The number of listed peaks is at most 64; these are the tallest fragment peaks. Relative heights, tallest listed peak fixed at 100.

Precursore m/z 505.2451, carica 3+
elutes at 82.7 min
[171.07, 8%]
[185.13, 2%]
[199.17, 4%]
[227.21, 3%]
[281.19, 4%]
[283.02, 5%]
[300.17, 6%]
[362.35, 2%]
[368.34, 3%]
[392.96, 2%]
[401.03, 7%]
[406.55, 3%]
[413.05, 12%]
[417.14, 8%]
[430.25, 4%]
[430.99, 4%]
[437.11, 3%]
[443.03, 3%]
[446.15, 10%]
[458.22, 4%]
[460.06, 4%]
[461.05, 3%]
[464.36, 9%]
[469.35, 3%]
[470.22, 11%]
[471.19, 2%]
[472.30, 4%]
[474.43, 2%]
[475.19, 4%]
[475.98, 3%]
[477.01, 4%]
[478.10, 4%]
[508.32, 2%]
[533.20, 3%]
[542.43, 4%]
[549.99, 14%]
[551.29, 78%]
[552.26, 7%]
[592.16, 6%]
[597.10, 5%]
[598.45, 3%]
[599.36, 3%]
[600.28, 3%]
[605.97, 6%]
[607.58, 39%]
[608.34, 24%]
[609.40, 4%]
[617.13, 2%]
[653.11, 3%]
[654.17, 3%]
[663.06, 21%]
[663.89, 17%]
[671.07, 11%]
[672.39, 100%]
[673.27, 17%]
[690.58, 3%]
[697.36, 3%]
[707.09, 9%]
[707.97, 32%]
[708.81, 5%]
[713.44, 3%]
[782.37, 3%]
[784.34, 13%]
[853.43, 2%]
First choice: VAELSSDDFHLDR[+10.0083]
Match confidence: confident, 99%
Modifications: a heavy SILAC label on R13
Formula: C58[13C]6H98N14[15N]4O24
Precursor error: +3.3 ppm
Cleavages seen: 6 of 12
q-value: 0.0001
Protein match: Golgi apparatus protein 1 (GLG1, Q92896)
Protein's organism: Homo sapiens
Measured neutral mass: 1512.713 Da
Peak identities: 171.07 -> b2 | 185.13 -> y1 | 413.05 -> y3 or b4 | 464.36 -> y7^2+ | 549.99 -> y4 | 551.29 -> y9^2+ or b10^2+ | 607.58 -> y10^2+ or b11^2+ | 672.39 -> y11^2+ | 697.36 -> y5 | 707.97 -> y12^2+

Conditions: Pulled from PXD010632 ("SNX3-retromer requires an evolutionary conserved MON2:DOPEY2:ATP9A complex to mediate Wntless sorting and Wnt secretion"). Sample from Homo sapiens. The study identifies interaction partners of the retromer-associated sorting nexin SNX3 in human cells to understand how SNX3-retromer sorts the Wnt chaperone Wntless. GFP, GFP-SNX3 and GFP-SNX12 expressing RPE-1 cells were SILAC-labelled, immunoisolated with GFP traps, pooled and analysed together in one multiplexed LC-MS/MS dataset. Peptides were produced with trypsin as the protease. The peptide ions were fragmented by CID; the mass spectrometer was LTQ Orbitrap Velos. Fragments were measured at unit resolution, so match them within 0.5 m/z.